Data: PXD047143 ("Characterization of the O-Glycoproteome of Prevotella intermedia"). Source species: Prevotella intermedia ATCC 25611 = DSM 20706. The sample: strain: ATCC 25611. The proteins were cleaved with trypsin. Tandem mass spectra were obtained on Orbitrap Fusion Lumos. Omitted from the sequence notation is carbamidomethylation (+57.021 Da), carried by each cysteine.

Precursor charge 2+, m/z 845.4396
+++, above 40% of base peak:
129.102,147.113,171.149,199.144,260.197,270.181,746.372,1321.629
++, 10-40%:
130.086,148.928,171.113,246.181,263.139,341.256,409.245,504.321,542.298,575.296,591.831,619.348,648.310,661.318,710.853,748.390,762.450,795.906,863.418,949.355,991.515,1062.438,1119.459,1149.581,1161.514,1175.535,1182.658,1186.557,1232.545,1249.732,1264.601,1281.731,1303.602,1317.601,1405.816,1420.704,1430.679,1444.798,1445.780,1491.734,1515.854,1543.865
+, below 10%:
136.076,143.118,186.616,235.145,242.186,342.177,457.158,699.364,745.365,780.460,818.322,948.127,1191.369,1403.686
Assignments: 147.113: y1, 260.197: y2, 504.321: y4, 619.348: y5, 748.390: y6, 863.418: y7, 991.515: y8, 1149.581: y10, 575.296: y10^2+, 1264.601: y11, 1321.629: y12, 661.318: y12^2+, 1420.704: y13, 710.853: y13^2+, 1491.734: y14, 746.372: y14^2+, 795.906: y15^2+, 199.144: b2, 270.181: b3, 699.364: b8, 1186.557: b12, 1317.601: b13, 1430.679: b14, 129.102: y1-H2O, 130.086: y1-NH3, 171.149: a2, 242.186: a3, 143.118: int VA-CO, 171.113: int VA
Suggested sequence: VVAVGN[Deamidated]GTKDEDMILK, probability 99%
Modified residues: deamidation on N6
Calculated monoisotopic mass: 1688.8655 Da
Intensity explained: 66%
Cleavages seen: 14 of 15
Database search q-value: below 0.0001
Source protein: Co-chaperonin GroES (groES, A0A2D3NAH1)
Position in protein: 39-54
Organism: Prevotella intermedia
Measured neutral mass: 1688.865 Da